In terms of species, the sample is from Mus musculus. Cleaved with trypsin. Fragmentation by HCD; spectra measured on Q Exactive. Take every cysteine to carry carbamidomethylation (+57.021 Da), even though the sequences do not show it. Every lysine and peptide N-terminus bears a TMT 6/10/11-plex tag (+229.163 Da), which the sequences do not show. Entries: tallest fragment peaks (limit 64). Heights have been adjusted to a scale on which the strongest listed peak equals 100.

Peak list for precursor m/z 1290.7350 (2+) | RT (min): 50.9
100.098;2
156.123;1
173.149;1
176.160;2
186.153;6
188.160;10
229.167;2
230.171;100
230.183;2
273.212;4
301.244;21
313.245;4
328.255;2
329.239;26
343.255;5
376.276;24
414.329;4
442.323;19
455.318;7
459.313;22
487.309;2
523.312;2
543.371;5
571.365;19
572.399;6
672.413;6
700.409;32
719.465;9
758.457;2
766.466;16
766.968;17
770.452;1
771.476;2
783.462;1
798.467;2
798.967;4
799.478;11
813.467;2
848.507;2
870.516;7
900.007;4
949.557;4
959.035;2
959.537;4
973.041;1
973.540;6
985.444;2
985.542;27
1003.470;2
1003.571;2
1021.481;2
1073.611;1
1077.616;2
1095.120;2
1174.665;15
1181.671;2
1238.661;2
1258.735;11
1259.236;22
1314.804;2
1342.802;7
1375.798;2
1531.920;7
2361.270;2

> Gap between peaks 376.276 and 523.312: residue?
The gap equals 147.036 and corresponds to methionine (M) with oxidation, which has a residue mass of 147.035.

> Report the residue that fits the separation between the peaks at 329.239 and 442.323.
The difference is 113.084, which corresponds to leucine or isoleucine (L/I), residue mass 113.084.

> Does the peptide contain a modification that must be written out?
Yes, report oxidation on M15.

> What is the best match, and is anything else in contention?
VLEEVADKPQTEFLM[Oxidation]K
Assignment confidence: 99%

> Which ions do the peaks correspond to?
376.276 = y1 | 523.312 = y2 | 783.462 = y4 | 1238.661 = y8 | 798.467 = y9++ | 329.239 = b1 | 442.323 = b2 | 571.365 = b3 | 700.409 = b4 | 799.478 = b5 | 870.516 = b6 | 985.542 = b7 | 1342.802 = b8 | 973.041 = b13++ | 459.313 = y2-CH4SO | 572.399 = y3-CH4SO | 719.465 = y4-CH4SO | 848.507 = y5-CH4SO | 949.557 = y6-CH4SO | 1077.616 = y7-CH4SO | 1174.665 = y8-CH4SO | 1531.920 = y9-CH4SO | 766.466 = y9-CH4SO++ | 301.244 = a1 | 414.329 = a2 | 543.371 = a3 | 672.413 = a4 | 1314.804 = a8 | 1258.735 = prec-CH4SO++ | 230.171 = intact tag | 766.968 = y9-CH4SO++ iso1 | 1259.236 = prec-CH4SO++ iso1

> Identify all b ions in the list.
b1, b2, b3, b4, b5, b6, b7, b8 and b13.

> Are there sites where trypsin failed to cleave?
There are none.

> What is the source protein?
Tripartite motif-containing protein 72 (Trim72, Q1XH17), residues 225 to 240.